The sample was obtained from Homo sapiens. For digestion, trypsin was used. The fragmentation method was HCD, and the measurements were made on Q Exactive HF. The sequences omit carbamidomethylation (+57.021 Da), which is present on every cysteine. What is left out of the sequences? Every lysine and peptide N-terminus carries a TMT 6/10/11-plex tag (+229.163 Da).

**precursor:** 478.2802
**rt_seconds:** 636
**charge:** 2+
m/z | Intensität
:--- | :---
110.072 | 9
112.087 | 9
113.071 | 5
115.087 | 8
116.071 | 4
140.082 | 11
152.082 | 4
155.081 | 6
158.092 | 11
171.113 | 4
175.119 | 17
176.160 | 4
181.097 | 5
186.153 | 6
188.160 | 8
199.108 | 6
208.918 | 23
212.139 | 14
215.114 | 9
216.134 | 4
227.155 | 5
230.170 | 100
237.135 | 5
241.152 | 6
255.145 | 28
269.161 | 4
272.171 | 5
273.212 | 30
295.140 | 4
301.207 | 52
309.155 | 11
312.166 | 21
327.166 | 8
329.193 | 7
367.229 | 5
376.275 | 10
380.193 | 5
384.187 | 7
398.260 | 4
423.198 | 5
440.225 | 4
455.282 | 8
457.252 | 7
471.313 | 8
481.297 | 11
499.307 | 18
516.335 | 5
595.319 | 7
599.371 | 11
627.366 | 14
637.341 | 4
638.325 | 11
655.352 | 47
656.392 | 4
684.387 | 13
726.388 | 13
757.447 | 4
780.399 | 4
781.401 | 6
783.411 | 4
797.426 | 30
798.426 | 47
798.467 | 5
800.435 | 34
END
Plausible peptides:
* APTQGPR | 99%
Modified residues: only the fixed ones | Intensity explained: 57% | From protein: Delta(14)-sterol reductase TM7SF2 (TM7SF2, O76062) | Location: 2-8 | Taxon: Homo sapiens
Fragment matches: [(112.087, "immonium R-17"), (158.092, "y1-17"), (175.119, "y1"), (230.170, "intact tag"), (255.145, "y2-17"), (272.171, "y2"), (273.212, "a1"), (301.207, "b1"), (309.155, "internal-PTQ-18"), (312.166, "y3-17"), (327.166, "internal-PTQ"), (329.193, "y3"), (384.187, "internal-PTQG"), (398.260, "b2"), (440.225, "y4-17"), (457.252, "y4"), (471.313, "a3"), (481.297, "b3-18"), (499.307, "b3"), (599.371, "a4"), (627.366, "b4"), (637.341, "y6-18"), (638.325, "y6-17"), (655.352, "y6"), (656.392, "a5"), (684.387, "b5")]